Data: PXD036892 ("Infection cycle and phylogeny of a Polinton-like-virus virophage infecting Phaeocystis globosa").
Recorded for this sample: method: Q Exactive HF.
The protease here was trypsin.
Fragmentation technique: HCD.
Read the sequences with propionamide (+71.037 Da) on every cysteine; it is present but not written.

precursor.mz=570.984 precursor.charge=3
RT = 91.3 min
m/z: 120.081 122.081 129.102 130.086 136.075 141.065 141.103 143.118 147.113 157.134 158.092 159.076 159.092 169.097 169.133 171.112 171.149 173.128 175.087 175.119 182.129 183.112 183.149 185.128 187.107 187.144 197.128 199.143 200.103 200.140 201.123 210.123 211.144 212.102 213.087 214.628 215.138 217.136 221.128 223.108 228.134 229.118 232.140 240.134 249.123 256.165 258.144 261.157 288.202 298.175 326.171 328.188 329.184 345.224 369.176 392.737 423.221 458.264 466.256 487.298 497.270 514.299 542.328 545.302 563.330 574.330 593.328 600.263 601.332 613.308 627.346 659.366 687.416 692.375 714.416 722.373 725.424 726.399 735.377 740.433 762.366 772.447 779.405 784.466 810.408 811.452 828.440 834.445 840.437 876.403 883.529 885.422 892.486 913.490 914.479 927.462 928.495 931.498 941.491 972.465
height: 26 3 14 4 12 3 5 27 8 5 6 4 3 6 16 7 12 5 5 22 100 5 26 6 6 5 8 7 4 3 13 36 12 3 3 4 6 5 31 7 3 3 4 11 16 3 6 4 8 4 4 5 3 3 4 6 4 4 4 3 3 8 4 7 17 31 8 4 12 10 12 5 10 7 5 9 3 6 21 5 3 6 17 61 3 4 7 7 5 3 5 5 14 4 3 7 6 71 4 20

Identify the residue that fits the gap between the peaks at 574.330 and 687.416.
The residue matching the gap of 113.086 is leucine or isoleucine (L/I), residue mass 113.084.

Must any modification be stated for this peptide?
No reportable modification.

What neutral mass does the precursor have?
1709.930 Da [(m/z − 1.00728) × 3].

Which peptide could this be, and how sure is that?
GTVADSSPIVPISAQLR (0.99)

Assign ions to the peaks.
{"y(1)": 175.119, "y(2)": 288.202, "y(4)": 487.298, "y(5)": 574.330, "y(6)": 687.416, "y(7)": 784.466, "y(7)^2": 392.737, "y(8)": 883.529, "b(2)": 159.076, "b(3)": 258.144, "b(4)": 329.184, "y(1)-17": 158.092, "b(2)-18": 141.065, "b(3)-18": 240.134, "b(7)-18": 600.263}

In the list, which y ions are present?
y1, y2, y4, y5, y6, y7 and y8.